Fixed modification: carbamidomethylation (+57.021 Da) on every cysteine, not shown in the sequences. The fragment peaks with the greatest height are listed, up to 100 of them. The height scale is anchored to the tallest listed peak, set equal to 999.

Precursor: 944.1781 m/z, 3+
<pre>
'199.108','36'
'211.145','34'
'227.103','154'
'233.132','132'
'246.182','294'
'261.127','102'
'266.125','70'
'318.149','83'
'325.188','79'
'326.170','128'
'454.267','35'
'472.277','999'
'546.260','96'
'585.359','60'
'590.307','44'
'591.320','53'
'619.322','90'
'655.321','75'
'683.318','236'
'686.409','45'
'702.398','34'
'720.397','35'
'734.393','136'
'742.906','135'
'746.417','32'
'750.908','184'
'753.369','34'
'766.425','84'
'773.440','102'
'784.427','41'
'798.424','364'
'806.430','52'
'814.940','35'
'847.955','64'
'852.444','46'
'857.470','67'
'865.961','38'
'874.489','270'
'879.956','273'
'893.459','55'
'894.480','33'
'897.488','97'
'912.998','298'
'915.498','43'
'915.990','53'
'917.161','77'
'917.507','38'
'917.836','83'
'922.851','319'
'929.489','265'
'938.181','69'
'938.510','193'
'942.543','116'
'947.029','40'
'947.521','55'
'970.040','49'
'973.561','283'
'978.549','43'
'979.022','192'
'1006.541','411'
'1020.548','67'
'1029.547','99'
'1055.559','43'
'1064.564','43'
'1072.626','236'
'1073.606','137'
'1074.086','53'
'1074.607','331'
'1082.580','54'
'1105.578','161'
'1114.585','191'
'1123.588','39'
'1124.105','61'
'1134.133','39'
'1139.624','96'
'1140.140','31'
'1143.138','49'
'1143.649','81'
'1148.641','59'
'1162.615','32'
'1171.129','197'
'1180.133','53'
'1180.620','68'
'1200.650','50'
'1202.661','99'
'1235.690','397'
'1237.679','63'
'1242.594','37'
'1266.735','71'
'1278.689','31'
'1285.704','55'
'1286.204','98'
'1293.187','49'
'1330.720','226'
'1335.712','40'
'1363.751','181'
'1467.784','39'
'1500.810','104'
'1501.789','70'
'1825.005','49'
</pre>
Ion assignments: 246.18 -> y2+, 472.28 -> y4+, 585.36 -> y5+, 686.41 -> y6+, 773.44 -> y7+, 874.49 -> y8+, 973.56 -> y9+, 1072.63 -> y10+, 1235.69 -> y11+, 1363.75 -> y12+, 1500.81 -> y13+, 750.91 -> y13++, 814.94 -> y14++, 913.00 -> y16++, 1074.61 -> y19++, 1143.14 -> y20++, 1200.65 -> y21++, 1285.70 -> y23++, 261.13 -> b2+, 318.15 -> b3+, 546.26 -> b5+, 683.32 -> b6+, 893.46 -> b8+, 1006.54 -> b9+, 1202.66 -> b11+, 1330.72 -> b12+, 1467.78 -> b13+, 734.39 -> b13++, 798.42 -> b14++, 879.96 -> b15++, 929.49 -> b16++, 979.02 -> b17++, 1029.55 -> b18++, 1123.59 -> b20++, 1180.13 -> b21++, 1293.19 -> b23++, 454.27 -> y4-H2O+, 857.47 -> y8-NH3+, 806.43 -> y14-NH3++, 1134.13 -> y20-H2O++, 619.32 -> b6-CH4SO+, 942.54 -> b9-CH4SO+, 1020.55 -> b18-H2O++, 1114.59 -> b20-H2O++, 1171.13 -> b21-H2O++, 233.13 -> a2+, 655.32 -> a6+, 978.55 -> a9+, 922.85 -> precursor-CH4SO+++, 938.18 -> precursor-H2O+++, 938.51 -> precursor-NH3+++, 199.11 -> int(PE-CO), 211.15 -> int(PL), 227.10 -> int(PE), 266.13 -> int(QH), 325.19 -> int(PVQ), 326.17 -> int(PEV), 590.31 -> int(PVQHQ), 753.37 -> int(PVQHQY), 1143.65 -> y20++ isotope, 1286.20 -> y23++ isotope
Ranked matches:
1. M[+15.9949]IGLDHPLIPVQHQYVVTSTIPEVK (0.99)
Mods: oxidation on M1; Molecular formula: C129H208N32O37S; Calculated mass: 2829.5099 Da; Error: +0.9 ppm; Bond coverage: 19 of 24; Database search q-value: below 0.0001; Neutral mass: 2829.512 Da

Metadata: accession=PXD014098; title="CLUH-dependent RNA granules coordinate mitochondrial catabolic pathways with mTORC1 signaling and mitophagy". The sample is from Mus musculus. Sample details: material: primary hepatocytes; genotype: liver-specific Cluh knockout. Protease for the digest: trypsin. MS2 spectra: HCD, acquired on Q Exactive.